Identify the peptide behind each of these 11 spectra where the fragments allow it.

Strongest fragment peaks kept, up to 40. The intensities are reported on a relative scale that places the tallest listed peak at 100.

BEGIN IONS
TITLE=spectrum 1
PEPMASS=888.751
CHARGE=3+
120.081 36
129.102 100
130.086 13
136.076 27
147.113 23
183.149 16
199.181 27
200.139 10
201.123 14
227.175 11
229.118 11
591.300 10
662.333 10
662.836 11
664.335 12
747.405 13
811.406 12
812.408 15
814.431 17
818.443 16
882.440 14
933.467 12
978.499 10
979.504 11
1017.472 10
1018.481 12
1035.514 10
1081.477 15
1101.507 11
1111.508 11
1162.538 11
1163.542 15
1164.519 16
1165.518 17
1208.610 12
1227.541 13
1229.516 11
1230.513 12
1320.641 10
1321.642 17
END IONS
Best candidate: unidentified

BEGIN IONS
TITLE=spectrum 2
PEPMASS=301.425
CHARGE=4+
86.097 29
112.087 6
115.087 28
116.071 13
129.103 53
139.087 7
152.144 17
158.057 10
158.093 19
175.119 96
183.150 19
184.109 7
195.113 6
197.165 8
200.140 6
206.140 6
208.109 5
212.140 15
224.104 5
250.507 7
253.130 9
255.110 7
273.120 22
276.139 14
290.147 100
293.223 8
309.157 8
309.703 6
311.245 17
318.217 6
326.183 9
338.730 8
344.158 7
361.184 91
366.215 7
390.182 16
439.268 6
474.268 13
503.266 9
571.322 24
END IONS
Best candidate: M(+15.99)KNIKPLADR at M+1, 99%
PTMs: oxidation on M1
Peak identities: y2 290.147, y1 175.119, y3 361.184, Imm-L/I 86.097, y5 571.322, y2-17 273.120, y1-17 158.093, b3 390.182, b2-64 212.140, b2 276.139, y4 474.268, b3-64 326.183, b4 503.266, y3-17 344.158, Imm-R-17 112.087, b4-64 439.268

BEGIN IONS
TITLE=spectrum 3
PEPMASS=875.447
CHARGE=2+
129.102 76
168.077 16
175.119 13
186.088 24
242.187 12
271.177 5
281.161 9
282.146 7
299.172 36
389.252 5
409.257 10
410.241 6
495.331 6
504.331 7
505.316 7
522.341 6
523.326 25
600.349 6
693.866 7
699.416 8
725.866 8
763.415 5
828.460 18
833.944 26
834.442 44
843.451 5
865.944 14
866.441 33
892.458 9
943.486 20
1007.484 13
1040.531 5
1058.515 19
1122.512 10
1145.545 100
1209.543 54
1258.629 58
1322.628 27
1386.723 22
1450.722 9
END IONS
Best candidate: QGIKISDDEVM(+15.99)QTIR at M+1, 99%
PTMs: oxidation on M11
Peak identities: y10-64 1145.545, y11-64 1258.629, y10 1209.543, b3 299.172, p-17(2+) 866.441, y11 1322.628, b5-17 523.326, b2 186.088, y12-64 1386.723, y8-64 943.486, y9-64 1058.515, y7-64 828.460, b2-18 168.077, p-18(2+) 865.944, y8 1007.484, y1 175.119, internal IK 242.187, y9 1122.512, b4-18 409.257, y12 1450.722, b3-18 281.161, y7 892.458, y6-64 699.416, y12(2+) 725.866, y12-64(2+) 693.866, b3-17 282.146, b5-18 522.341, b4-17 410.241, y5-64 600.349, y6 763.415, y3 389.252, a3 271.177

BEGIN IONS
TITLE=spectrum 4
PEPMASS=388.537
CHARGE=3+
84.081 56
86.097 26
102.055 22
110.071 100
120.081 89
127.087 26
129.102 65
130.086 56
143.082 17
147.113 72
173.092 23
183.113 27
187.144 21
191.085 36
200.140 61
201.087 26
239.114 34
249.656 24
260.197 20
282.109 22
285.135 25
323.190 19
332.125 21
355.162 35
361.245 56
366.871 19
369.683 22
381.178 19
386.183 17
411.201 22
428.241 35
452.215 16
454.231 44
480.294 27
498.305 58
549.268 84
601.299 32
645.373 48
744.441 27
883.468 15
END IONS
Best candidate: M(+15.99)AAEVFHTLK at M+1, 99%
PTMs: oxidation on M1
Peak identities: Imm-H 110.071, Imm-F 120.081, y1 147.113, y1-18 129.102, y4 498.305, y1-17 130.086, y3 361.245, Imm-K-17 84.081, y5 645.373, b5-64 454.231, a2 191.085, b4-64 355.162, y7-18(2+) 428.241, internal HT 239.114, b6-64 601.299, y4-18 480.294, y6 744.441, Imm-L/I 86.097, internal AE 201.087, internal FH 285.135, y4(2+) 249.656, internal AE-28 173.092, Imm-E 102.055, y2 260.197, p-64(3+) 366.871, y5(2+) 323.190, internal FHT 386.183, internal AA 143.082

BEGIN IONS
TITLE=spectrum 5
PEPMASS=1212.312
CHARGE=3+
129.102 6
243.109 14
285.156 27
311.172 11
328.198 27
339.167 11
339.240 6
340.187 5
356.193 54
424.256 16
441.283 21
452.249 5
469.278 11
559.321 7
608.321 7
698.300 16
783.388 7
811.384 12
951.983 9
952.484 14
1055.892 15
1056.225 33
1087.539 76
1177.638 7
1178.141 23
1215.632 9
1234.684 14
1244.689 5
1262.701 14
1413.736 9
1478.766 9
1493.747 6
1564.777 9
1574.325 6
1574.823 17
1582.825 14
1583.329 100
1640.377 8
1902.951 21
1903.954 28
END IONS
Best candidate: unknown

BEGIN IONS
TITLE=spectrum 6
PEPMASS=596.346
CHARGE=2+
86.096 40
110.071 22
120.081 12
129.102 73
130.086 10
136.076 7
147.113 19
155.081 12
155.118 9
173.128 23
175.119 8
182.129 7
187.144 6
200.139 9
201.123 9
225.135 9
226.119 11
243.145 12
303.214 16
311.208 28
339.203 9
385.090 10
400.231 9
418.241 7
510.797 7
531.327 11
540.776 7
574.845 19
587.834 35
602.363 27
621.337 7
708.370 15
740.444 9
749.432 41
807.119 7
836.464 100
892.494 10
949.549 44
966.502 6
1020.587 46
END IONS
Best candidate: none found

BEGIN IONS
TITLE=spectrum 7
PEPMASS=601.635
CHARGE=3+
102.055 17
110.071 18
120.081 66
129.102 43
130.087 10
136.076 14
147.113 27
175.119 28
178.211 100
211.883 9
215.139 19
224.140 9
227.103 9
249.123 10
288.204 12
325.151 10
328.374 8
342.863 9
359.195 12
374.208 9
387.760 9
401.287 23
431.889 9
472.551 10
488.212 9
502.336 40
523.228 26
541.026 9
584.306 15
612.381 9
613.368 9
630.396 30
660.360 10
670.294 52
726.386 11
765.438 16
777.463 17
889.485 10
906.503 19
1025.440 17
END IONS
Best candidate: unidentified

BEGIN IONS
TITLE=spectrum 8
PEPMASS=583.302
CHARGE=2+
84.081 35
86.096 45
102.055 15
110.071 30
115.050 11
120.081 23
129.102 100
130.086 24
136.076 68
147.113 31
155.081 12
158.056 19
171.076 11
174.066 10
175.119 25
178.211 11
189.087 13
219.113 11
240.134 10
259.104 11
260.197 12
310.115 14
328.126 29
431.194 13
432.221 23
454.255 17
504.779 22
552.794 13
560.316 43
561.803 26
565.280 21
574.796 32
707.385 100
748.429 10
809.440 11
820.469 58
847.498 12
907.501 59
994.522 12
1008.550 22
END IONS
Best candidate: (+42.01)-N(+0.98)TSLFKQER, 55%; or (+42.01)-NTSLFKQER at M+1, 30%
Deamidation and a 13C precursor both add about 1 Da.
Peak identities, taking the likeliest candidate: y5 707.385, y7 907.501, y6 820.469, Imm-L/I 86.096, y4 560.316, Imm-K-17 84.081, y1 175.119, Imm-F 120.081, y3 432.221, y8(2+) 504.779, y8 1008.550, y7(2+) 454.255, Imm-E 102.055, internal TS 189.087, internal TS-18 171.076

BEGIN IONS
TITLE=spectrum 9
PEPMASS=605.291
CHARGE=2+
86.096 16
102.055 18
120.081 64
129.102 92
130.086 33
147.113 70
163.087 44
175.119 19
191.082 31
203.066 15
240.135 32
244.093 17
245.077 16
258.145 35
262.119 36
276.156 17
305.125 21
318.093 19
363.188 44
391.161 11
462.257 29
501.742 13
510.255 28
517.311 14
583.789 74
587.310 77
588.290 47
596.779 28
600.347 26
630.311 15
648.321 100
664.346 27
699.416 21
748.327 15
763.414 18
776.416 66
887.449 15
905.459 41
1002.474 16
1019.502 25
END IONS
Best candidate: (+42.01)-FNEKGEVSEK at M+1, 85%
PTMs: acetylation on the N-terminus
Peak identities: y6 648.321, y1-18 129.102, y1 147.113, y7 776.416, Imm-F 120.081, y3 363.188, y8 905.459, y2-18 258.145, y1-17 130.086, y4 462.257, y9(2+) 510.255, y9 1019.502, Imm-E 102.055, internal NE 244.093, y2 276.156, y9-17 1002.474, y6-18 630.311, y8-18 887.449, y9-17(2+) 501.742

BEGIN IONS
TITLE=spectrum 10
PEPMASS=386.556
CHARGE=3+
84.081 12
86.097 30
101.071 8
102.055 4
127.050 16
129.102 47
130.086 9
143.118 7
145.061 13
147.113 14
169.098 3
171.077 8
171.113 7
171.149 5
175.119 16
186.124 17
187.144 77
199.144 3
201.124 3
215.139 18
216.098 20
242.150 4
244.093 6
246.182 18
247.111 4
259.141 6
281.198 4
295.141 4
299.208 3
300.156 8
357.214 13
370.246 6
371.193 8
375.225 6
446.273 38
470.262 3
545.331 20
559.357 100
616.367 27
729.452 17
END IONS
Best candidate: (+42.01)-KEELQIN(+0.98)IK, 85%
PTMs: acetylation on the N-terminus and deamidation on N7
Peak identities: y1-18 129.102, Imm-L/I 86.097, y5 616.367, y6 729.452, y1 147.113, y3-18 357.214, Imm-K-17 84.081, y1-17 130.086, Imm-Q 101.071, b2 300.156, a1 143.118, b1 171.113, y3 375.225, Imm-E 102.055

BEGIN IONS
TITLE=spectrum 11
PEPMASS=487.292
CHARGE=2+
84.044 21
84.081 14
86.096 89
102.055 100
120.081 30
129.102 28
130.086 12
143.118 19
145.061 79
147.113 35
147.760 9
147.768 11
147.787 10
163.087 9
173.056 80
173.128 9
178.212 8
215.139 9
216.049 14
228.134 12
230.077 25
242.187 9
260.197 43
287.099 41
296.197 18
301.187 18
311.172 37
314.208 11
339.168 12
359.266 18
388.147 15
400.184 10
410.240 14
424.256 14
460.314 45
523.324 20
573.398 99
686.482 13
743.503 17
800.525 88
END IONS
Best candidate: (+42.01)-EGGILTVLK at M+2, 90%
PTMs: acetylation on the N-terminus
Peak identities: Imm-E 102.055, y5 573.398, Imm-L/I 86.096, y8 800.525, y4 460.314, y2 260.197, y1 147.113, y1-18 129.102, Imm-E-18 84.044, internal LTV-18 296.197, y3 359.266, y7 743.503, Imm-K-17 84.081, y6 686.482, internal GGI 228.134, y1-17 130.086, internal LTV 314.208, y2-18 242.187

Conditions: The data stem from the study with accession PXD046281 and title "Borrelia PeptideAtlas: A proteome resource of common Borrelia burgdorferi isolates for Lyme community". Species sampled: Borreliella burgdorferi.